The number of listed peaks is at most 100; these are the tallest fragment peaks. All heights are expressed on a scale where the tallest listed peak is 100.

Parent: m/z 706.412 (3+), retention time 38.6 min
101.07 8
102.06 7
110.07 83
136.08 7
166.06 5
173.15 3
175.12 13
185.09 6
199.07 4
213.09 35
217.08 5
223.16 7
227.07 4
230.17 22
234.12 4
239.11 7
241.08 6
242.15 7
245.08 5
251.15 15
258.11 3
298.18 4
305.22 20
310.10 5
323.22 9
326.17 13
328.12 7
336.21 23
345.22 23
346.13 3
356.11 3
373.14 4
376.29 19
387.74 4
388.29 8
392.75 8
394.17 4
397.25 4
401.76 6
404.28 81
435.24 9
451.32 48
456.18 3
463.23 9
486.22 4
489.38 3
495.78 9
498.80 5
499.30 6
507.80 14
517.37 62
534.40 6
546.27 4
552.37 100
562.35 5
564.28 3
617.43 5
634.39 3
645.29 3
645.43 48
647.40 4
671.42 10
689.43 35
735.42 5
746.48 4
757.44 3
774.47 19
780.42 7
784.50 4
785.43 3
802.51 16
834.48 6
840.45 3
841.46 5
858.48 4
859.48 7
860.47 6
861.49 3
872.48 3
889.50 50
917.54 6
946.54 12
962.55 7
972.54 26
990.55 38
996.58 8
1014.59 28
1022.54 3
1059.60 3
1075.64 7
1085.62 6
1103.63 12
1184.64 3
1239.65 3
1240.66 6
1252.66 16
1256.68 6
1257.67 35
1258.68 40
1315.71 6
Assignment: (tmtpro)-VLQEDTLPDLHTK(tmtpro) - 0.99
Modified residues: a TMTpro tag on the N-terminus and a TMTpro tag on K13
Monoisotopic mass: 2116.2025 Da
Explained intensity: 75%
Bonds covered: 12 of 12
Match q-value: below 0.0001
Neutral mass: 2116.214 Da
Order not fixed by the main ion series: none
Ions assigned: 451.32 (y1+ +K(tmtpro)); 552.37 (y2+ +T); 689.43 (y3+ +H); 345.22 (y3++); 802.51 (y4+ +L); 401.76 (y4++); 917.54 (y5+ +D); 1014.59 (y6+ +P); 507.80 (y6++); 404.28 (b1+ +(tmtpro)-V); 517.37 (b2+ +L); 645.43 (b3+ +Q); 774.47 (b4+ +E); 889.50 (b5+ +D); 990.55 (b6+ +T); 1103.63 (b7+ +L); 1315.71 (b9+ +PD); 671.42 (y3-H2O+); 336.21 (y3-H2O++); 784.50 (y4-H2O+); 392.75 (y4-H2O++); 996.58 (y6-H2O+); 498.80 (y6-H2O++); 757.44 (b4-NH3+); 872.48 (b5-NH3+); 972.54 (b6-H2O+); 1085.62 (b7-H2O+); 376.29 (a1+); 617.43 (a3+); 746.48 (a4+); 962.55 (a6+); 1075.64 (a7+); 185.09 (PD-CO internal); 199.07 (DT-H2O internal); 213.09 (PD internal); 217.08 (DT internal); 223.16 (LH-CO internal); 227.07 (ED-H2O internal); 239.11 (HT internal); 242.15 (LQ internal); 245.08 (ED internal); 251.15 (LH internal); 258.11 (QE internal); 326.17 (LPD internal); 328.12 (EDT-H2O internal); 346.13 (EDT internal); 373.14 (QED internal); 463.23 (PDLH internal); 486.22 (LQED internal); 564.28 (PDLHT internal); 101.07 (Q immonium); 102.06 (E immonium); 110.07 (H immonium); 305.22 (tag ion); 499.30 (y6-H2O++ M+1)

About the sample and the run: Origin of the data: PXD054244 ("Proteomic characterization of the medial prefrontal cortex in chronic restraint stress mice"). Sampled organism(s): Mus musculus. Recorded for this sample: material: medial prefrontal cortex. Proteins were proteolysed with trypsin. Instrument of acquisition: Orbitrap Fusion Lumos.